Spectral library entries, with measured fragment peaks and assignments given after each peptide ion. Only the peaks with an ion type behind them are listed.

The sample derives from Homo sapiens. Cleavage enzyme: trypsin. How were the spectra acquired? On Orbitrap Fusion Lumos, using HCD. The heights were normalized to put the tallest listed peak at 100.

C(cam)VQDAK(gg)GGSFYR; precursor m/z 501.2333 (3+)
[133.042,5.0] a1
[175.118,4.0] y1
[232.110,50.1] a2
[244.093,3.1] QD internal
[260.106,14.5] b2
[315.130,3.9] QDA internal
[321.155,5.5] y2-NH3
[338.183,4.7] y2
[429.207,3.8] DAK(gg) internal
[464.734,9.0] y7^2
[503.192,8.9] b4
[572.280,8.8] y4
[574.229,8.2] b5
[612.794,7.6] y10-H2O^2
[613.291,13.6] y10-NH3^2
[629.304,21.3] y5
[668.308,6.7] y6-H2O
[686.325,100.0] y6
Chance of being right: 99%

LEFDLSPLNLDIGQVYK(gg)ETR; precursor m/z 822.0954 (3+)
[183.114,10.9] LS-H2O internal
[201.122,12.9] LS internal
[215.139,63.5] a2
[243.134,80.2] b2
[276.169,15.2] y2
[325.185,20.6] PLN internal
[553.299,25.6] PLNLD internal
[647.346,18.8] y4
[810.413,39.9] y5
[880.472,74.6] y14^2
[909.487,31.2] y6
[923.987,33.0] y15^2
[1037.556,17.9] y7
[1094.559,100.0] y8
[1207.649,41.1] y9
[1322.666,47.7] y10
[1435.781,21.4] y11
[1549.808,22.0] y12
Chance of being right: 99%

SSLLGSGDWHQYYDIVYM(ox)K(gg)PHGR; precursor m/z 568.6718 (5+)
[175.070,11.5] b2
[201.123,14.3] SL internal
[232.140,19.4] y2
[270.145,60.6] b3-H2O
[279.099,8.6] YD internal
[288.155,31.9] b3
[369.202,8.8] y3
[373.191,16.4] y8^3
[428.217,22.7] y6^2
[466.253,60.4] y4
[477.749,23.6] y7-CH4SO^2
[509.749,100.0] y7^2
[527.282,12.2] b6-H2O
[559.283,65.0] y8^2
[673.340,12.5] y10^2
[708.390,35.8] y5
[791.431,9.8] y6-CH4SO
[813.703,19.8] y19^3
[855.425,17.8] y6
[1018.489,27.8] y7
Chance of being right: 99%

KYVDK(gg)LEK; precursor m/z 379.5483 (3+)
[129.102,100.0] y1-H2O
[130.086,27.3] y1-NH3
[136.075,52.9] imm. Y
[147.112,39.6] y1
[258.145,35.7] y2-H2O
[275.138,8.9] b2-NH3
[276.155,19.7] y2
[292.165,10.6] b2
[389.241,29.9] y3
[391.237,9.7] b3
[489.239,7.3] b4-NH3
[506.261,15.3] b4
Chance of being right: 99%